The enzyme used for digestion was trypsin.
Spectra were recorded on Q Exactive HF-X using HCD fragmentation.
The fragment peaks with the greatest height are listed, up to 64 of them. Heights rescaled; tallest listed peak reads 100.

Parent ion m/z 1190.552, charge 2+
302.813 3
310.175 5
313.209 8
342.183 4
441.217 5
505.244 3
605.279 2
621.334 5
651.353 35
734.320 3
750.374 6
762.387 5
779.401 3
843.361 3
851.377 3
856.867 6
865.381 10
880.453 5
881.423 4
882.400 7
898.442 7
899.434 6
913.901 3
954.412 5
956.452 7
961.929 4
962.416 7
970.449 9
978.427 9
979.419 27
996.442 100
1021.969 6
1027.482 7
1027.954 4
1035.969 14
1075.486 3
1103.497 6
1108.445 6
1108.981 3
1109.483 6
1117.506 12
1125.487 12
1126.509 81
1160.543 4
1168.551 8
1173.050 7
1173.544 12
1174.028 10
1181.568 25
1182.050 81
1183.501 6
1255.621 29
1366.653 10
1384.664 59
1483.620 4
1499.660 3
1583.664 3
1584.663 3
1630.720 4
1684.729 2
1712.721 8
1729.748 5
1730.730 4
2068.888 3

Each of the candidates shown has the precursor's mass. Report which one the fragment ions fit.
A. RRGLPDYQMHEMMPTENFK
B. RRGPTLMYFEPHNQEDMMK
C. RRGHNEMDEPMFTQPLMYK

C (RRGHNEMDEPMFTQPLMYK). The b and y ions that match come to 4 for A, 2 for B and 19 for C.

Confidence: 0.99
Fragment matches: 310.175 -> y_2 +YK, 441.217 -> y_3 +M, 651.353 -> y_5 +PL, 880.453 -> y_7 +TQ, 1255.621 -> y_10 +PMF, 1384.664 -> y_11 +E, 1630.720 -> y_13 +MD, 313.209 -> b_2 +RR, 621.334 -> b_5 +GHN, 750.374 -> b_6 +E, 881.423 -> b_7 +M, 996.442 -> b_8 +D, 1125.487 -> b_9 +E, 1729.748 -> b_14, 865.381 -> b_14++, 913.901 -> b_15++ +P, 970.449 -> b_16++ +L, 1035.969 -> b_17++ +M, 1117.506 -> b_18++ +Y, 762.387 -> y_6-NH3, 1366.653 -> y_11-H2O, 1103.497 -> y_18-H2O++, 978.427 -> b_8-H2O, 979.419 -> b_8-NH3, 1108.445 -> b_9-NH3, 1483.620 -> b_12-NH3, 1583.664 -> b_13-H2O, 1584.663 -> b_13-NH3, 1712.721 -> b_14-NH3, 856.867 -> b_14-NH3++, 961.929 -> b_16-NH3++, 1108.981 -> b_18-NH3++, 1182.050 -> prec-NH3++, 342.183 -> int. PLM, 505.244 -> int. PLMY, 605.279 -> int. PMFTQ, 1109.483 -> b_18-NH3++ isotope